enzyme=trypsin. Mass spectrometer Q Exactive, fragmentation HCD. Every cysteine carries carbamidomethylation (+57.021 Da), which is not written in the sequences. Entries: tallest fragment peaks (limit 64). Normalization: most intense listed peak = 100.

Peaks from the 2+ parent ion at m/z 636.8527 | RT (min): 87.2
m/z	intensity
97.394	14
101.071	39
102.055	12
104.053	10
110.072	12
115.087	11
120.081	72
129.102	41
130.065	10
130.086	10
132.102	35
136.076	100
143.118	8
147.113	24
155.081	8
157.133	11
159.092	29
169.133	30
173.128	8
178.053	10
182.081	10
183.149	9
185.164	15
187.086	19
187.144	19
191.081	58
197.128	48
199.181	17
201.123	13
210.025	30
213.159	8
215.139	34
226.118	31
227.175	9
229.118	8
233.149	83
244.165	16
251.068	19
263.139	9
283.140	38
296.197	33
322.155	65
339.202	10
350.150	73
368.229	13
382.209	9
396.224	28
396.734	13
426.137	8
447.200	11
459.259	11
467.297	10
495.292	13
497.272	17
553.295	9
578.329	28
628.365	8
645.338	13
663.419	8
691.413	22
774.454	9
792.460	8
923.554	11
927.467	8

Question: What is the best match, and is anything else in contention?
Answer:
* YWPVVGPQITL [0.99]

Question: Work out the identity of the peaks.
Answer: 132.10: y1 +L, 233.15: y2 +T, 628.37: y6, 923.55: y9 +PVV, 350.15: b2 +YW, 447.20: b3 +P, 645.34: b5 +VV, 927.47: b8 +GPQ, 215.14: y2-H2O, 322.16: a2, 283.14: int(GPQ), 296.20: int(PVV), 339.20: int(PQI), 382.21: int(VGPQ), 396.22: int(GPQI), 578.33: int(PVVGPQ), 101.07: immonium Q, 136.08: immonium Y, 159.09: immonium W

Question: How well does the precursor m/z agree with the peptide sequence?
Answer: Compared with the calculated m/z (636.8530), the error amounts to -0.4 ppm.

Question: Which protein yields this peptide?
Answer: Beta-galactosidase (PLOB_00050005, A0ABN8Q0Y9), residues 578 to 588 (shared; other genes: 1).